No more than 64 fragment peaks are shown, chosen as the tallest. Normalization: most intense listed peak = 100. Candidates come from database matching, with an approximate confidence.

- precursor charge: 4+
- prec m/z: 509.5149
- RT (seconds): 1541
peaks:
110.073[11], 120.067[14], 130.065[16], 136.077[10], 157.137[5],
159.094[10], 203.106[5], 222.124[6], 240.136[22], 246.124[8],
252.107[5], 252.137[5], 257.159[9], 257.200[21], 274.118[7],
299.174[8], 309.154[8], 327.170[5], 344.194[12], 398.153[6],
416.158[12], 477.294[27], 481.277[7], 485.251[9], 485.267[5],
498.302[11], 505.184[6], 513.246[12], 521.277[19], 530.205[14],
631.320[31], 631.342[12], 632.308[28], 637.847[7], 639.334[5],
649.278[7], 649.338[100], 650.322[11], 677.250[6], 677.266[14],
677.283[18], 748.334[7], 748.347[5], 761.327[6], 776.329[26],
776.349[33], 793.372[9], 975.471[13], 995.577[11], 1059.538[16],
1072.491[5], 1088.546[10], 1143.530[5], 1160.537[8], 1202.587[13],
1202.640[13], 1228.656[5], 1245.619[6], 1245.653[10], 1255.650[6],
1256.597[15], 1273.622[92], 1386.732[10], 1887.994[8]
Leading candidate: YDHNFVKAINAIQKSWT
Probability: 99%
Close rivals: none in contention
Formula: C94H139N25O26; Error: -0.9 ppm; Explained intensity: 61%; Backbone bonds with an ion: 11 of 16; Precursor neutral mass: 2034.030 Da
Labelled peaks:
mz,ion
110.07,Imm-H
120.07,y(1)
136.08,Imm-Y
159.09,Imm-W
246.12,int SW-CO
252.11,int HN
252.14,y(4)-H2O(2+)
257.16,int QK
274.12,int SW
299.17,int AIN
344.19,int QKS
398.15,b(3)-H2O
416.16,b(3)
521.28,y(4)
530.21,b(4)
631.32,y(5)-H2O
632.31,y(5)-NH3
639.33,b(16)(3+)
649.28,a(5)
649.34,y(5)
677.27,b(5)
748.35,a(6)
776.33,b(6)
975.47,b(8)
1088.55,b(9)
1202.59,b(10)
1245.65,a(11)
1255.65,b(11)-H2O
1256.60,b(11)-NH3
1273.62,b(11)
1386.73,b(12)

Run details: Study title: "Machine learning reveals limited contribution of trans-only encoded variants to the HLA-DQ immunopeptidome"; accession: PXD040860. The sample under study is from Homo sapiens. Recorded for this sample: run type: fraction series; strain: IHW09090; material: HLA-homozygous B lymphoblastoid cells; medium: RPMI with 15% fetal bovine serum and sodium pyruvate; extract: HLA-DQ-bound peptides (SPVL3 antibody affinity eluate); fraction: RP-HPLC fraction 25. Prep note: protease digestion skipped. Recorded on TripleTOF 5600.